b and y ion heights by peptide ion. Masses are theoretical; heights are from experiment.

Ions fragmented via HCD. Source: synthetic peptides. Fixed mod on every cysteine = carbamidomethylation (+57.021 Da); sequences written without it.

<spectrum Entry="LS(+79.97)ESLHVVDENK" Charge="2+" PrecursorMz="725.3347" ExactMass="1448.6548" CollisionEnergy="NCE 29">
<mz_array>261.1557 840.4210 604.2937 703.3621 390.1983 505.2253 147.1128 1040.5371 520.7722 420.7141 585.2935 953.5051 477.2562 668.7927 281.0897</mz_array>
<intensity_array>1.00 0.98 0.85 0.85 0.54 0.52 0.38 0.31 0.25 0.19 0.17 0.17 0.10 0.08 0.03</intensity_array>
<annotation>"y2" "y7" "y5" "y6" "y3" "y4" "y1" "y9" "y9^2+" "y7^2+" "y10^2+" "y8" "y8^2+" "y11^2+" "b2"</annotation>
</spectrum>

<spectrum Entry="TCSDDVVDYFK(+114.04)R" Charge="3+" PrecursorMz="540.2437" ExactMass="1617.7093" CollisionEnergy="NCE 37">
<mz_array>842.4155 727.3886 564.3253 175.1190 579.1715 262.0856 417.2568 941.4839 678.2399 464.1446 349.1176 282.6663 364.1979 471.2456</mz_array>
<intensity_array>1.00 0.60 0.49 0.37 0.34 0.30 0.25 0.24 0.11 0.08 0.05 0.02 0.02 0.02</intensity_array>
<annotation>"y5" "y4" "y3" "y1" "b5" "b2" "y2" "y6" "b6" "b4" "b3" "y3^2+" "y4^2+" "y6^2+"</annotation>
</spectrum>

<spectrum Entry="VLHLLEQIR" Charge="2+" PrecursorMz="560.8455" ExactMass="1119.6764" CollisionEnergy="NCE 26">
<mz_array>454.7693 771.4723 350.2187 658.3882 511.3113 908.5312 545.3042 463.3027 576.3868 175.1190 213.1598 416.2616 705.4294 288.2030 833.4880</mz_array>
<intensity_array>1.00 0.27 0.25 0.25 0.13 0.11 0.10 0.09 0.04 0.03 0.03 0.03 0.02 0.01 0.01</intensity_array>
<annotation>"y7^2+" "y6" "b3" "y5" "y8^2+" "y7" "y4" "b4" "b5" "y1" "b2" "y3" "b6" "y2" "b7"</annotation>
</spectrum>

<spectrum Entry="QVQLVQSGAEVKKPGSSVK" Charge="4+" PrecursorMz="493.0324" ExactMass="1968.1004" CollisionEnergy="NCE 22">
<mz_array>637.3591 701.3884 500.9509 467.9281 469.2769 593.8431 538.6456 425.2419 581.3317 568.3453 228.1343 356.1928 565.3324 750.9227 529.8138 574.3195 396.2312 465.2926 147.1128 287.6634 377.2240 696.4039</mz_array>
<intensity_array>1.00 0.73 0.38 0.34 0.29 0.26 0.22 0.16 0.16 0.14 0.11 0.08 0.08 0.06 0.04 0.04 0.03 0.03 0.02 0.02 0.02 0.02</intensity_array>
<annotation>"y13^2+" "y14^2+" "y15^3+" "y14^3+" "b4" "y12^2+" "y16^3+" "y13^3+" "y17^3+" "b5" "b2" "b3" "y11^2+" "y15^2+" "y10^2+" "y6" "y12^3+" "y9^2+" "y1" "y6^2+" "y11^3+" "b6"</annotation>
</spectrum>

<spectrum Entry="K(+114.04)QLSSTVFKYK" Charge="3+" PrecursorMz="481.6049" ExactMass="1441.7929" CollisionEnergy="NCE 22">
<mz_array>585.3395 759.3995 684.4079 536.8055 371.2037 658.3519 293.1734 342.7076 438.2711 480.2635 393.2314 436.7475 484.2878 785.4556 872.4876 600.8348 858.4680 571.3198 648.8510 147.1128 310.1761 959.5197 286.1635</mz_array>
<intensity_array>1.00 0.41 0.32 0.30 0.23 0.20 0.17 0.14 0.14 0.14 0.11 0.11 0.11 0.10 0.10 0.09 0.09 0.07 0.07 0.06 0.06 0.06 0.05</intensity_array>
<annotation>"y4" "b6" "y5" "y9^2+" "b2" "b5" "y4^2+" "y5^2+" "y3" "y8^2+" "y6^2+" "y7^2+" "b3" "y6" "y7" "y10^2+" "b7" "b4" "b10^2+" "y1" "y2" "y8" "b4^2+"</annotation>
</spectrum>

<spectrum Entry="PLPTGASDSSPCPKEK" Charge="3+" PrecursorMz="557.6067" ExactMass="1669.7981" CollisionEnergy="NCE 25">
<mz_array>730.8380 211.1441 631.7877 682.3115 758.3865 379.6969 787.3799 501.3031 466.7289</mz_array>
<intensity_array>1.00 0.14 0.04 0.04 0.04 0.03 0.03 0.02 0.01</intensity_array>
<annotation>"y14^2+" "b2" "y12^2+" "y13^2+" "y6" "y6^2+" "y15^2+" "y4" "y8^2+"</annotation>
</spectrum>